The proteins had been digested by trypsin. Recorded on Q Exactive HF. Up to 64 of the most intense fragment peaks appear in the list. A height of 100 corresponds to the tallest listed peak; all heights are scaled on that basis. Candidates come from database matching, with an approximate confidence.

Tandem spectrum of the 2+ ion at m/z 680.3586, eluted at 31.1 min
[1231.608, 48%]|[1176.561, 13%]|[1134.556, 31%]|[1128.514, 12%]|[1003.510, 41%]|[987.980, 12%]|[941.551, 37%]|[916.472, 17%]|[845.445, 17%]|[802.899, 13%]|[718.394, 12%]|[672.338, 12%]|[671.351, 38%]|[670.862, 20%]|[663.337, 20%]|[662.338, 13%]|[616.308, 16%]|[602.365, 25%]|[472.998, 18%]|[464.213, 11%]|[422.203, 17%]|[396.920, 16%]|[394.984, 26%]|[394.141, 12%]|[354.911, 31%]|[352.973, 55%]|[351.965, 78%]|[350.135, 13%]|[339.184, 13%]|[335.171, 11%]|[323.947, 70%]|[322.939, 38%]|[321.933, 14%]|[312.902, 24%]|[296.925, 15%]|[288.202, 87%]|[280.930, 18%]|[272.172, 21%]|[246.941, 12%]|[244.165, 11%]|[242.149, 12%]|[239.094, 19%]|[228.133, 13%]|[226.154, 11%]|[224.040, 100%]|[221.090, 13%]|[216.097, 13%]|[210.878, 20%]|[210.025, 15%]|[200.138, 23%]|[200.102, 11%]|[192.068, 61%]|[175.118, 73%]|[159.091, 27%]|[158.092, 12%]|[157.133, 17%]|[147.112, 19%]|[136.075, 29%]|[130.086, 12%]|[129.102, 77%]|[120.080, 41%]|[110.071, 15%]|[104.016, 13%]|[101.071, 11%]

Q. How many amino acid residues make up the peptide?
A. Its length is 12 residues.

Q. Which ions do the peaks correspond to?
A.
| m/z | ion |
|---|---|
| 101.071 | imm Q |
| 158.092 | y_1-17 |
| 175.118 | y_1 |
| 226.154 | b_2 |
| 339.184 | b_3-18 |
| 602.365 | y_5 |
| 616.308 | y_11^2 |
| 671.351 | parent-18^2 |
| 845.445 | y_7 |
| 1003.510 | y_9 |
| 1134.556 | y_10 |
| 1231.608 | y_11 |

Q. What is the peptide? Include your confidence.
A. KPMSAQDLLNSR
Est. probability: 99%

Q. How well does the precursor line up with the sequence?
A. The calculated m/z comes out at 680.3561, for an error of +3.7 ppm.

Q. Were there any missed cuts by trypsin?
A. No, none.

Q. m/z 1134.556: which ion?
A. For m/z 1134.556, the assignment is y_10: the last 10 residues (MSAQDLLNSR), charge 1+.

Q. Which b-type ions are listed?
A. b2.